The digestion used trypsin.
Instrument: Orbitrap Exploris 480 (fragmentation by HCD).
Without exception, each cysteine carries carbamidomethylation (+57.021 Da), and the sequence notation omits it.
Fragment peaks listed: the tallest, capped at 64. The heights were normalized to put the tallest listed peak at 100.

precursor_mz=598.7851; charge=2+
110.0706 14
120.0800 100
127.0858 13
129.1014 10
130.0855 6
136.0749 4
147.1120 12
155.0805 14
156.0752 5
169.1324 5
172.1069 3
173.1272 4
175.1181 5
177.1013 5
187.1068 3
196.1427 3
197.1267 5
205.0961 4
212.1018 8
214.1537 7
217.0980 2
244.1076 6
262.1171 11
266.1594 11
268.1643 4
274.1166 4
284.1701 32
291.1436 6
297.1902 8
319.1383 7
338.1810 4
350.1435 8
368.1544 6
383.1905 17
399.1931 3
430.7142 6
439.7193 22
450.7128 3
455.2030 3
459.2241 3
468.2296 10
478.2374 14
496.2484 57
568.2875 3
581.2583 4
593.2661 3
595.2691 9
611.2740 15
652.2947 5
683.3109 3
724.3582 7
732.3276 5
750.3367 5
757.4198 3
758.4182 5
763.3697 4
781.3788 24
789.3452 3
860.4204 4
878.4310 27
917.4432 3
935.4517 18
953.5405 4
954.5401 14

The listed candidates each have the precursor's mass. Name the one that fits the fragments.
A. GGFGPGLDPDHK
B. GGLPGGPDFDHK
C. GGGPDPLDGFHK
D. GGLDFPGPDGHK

A. Counting the matched b and y ions gives 13 for A, 3 for B, 2 for C and 2 for D.

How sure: secure
Interpreted peaks: y1 147.1120, y2 284.1701, y3 399.1931, y4 496.2484, y5 611.2740, y6 724.3582, y7 781.3788, y8 878.4310, y8++ 439.7193, y9 935.4517, y9++ 468.2296, b3 262.1171, b4 319.1383, y1-H2O 129.1014, y1-NH3 130.0855, y2-H2O 266.1594, y4-H2O 478.2374, y5-H2O 593.2661, y7-H2O 763.3697, y8-H2O 860.4204, y8-H2O++ 430.7142, y9-H2O 917.4432, y9-H2O++ 459.2241, b3-H2O 244.1076, b6-H2O 455.2030, b7-H2O 568.2875, b8-H2O 683.3109, a4 291.1436, int GP-CO 127.0858, int GP 155.0805, int GF-CO 177.1013, int GF 205.0961, int GPG 212.1018, int PGL 268.1643, int PDH 350.1435, int PGLD 383.1905, int PGLDPD 595.2691, Imm-H 110.0706, Imm-F 120.0800